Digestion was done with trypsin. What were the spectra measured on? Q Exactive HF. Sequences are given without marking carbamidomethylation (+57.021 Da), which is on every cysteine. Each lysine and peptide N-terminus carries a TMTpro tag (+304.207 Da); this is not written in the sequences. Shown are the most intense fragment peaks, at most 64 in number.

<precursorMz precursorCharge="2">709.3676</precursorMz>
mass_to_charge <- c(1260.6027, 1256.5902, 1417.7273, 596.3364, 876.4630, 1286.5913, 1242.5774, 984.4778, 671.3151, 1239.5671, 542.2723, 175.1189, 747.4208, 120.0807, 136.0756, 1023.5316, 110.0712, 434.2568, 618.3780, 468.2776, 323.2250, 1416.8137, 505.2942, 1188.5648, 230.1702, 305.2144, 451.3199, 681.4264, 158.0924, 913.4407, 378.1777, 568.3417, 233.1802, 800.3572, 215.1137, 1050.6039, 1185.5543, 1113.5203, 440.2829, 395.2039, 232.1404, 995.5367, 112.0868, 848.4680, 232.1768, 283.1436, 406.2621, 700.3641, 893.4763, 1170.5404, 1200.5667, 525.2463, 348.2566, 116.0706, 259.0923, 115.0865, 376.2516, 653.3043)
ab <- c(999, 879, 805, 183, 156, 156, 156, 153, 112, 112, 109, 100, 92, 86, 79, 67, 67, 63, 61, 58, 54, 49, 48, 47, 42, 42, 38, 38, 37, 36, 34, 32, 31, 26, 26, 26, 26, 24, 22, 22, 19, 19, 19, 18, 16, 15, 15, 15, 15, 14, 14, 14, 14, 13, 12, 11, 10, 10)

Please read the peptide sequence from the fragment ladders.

In neutral form, the 2+ precursor at m/z 709.3676 has a mass of 1416.721 Da.

y series, C-terminal residue first, counted from water plus a proton (19.018):
y1 175.1189: +156.1011 = R
y2 232.1404: +57.0215 = G
y3 395.2039: +163.0635 = Y
y4 542.2723: +147.0684 = F
y5 671.3151: +129.0428 = E
y6 800.3572: +129.0421 = E
y7 913.4407: +113.0835 = L/I
y8 984.4778: +71.0371 = A
Last y ion to whole peptide (MH+): 433.25 = E with the terminal +304.21

b ladder (N-terminus first), start = proton (1.007):
b1 434.2568: +433.2495 = E with the terminal +304.21
b2 505.2942: +71.0374 = A
b3 618.3780: +113.0838 = L/I
b4 747.4208: +129.0428 = E
b5 876.4630: +129.0422 = E
b6 1023.5316: +147.0686 = F
How far from the last b ion to MH+ minus water? 376.19 = residues left unassigned

Answer: the peptide is EALEEFYGR, with calculated mass 1416.721 Da. The ladders do not distinguish L from I.

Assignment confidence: near certain, 99%
Peak labels: 112.0868 [immonium R-NH3] | 120.0807 [immonium F] | 136.0756 [immonium Y] | 158.0924 [y1-NH3] | 175.1189 [y1] | 215.1137 [y2-NH3] | 232.1404 [y2] | 305.2144 [whole tag] | 378.1777 [y3-NH3] | 395.2039 [y3] | 406.2621 [a1] | 434.2568 [b1] | 505.2942 [b2] | 525.2463 [y4-NH3] | 542.2723 [y4] | 618.3780 [b3] | 653.3043 [y5-H2O] | 671.3151 [y5] | 700.3641 [precursor-H2O(2+)] | 747.4208 [b4] | 800.3572 [y6] | 848.4680 [a5] | 876.4630 [b5] | 913.4407 [y7] | 984.4778 [y8] | 995.5367 [a6] | 1023.5316 [b6] | 1417.7273 [precursor]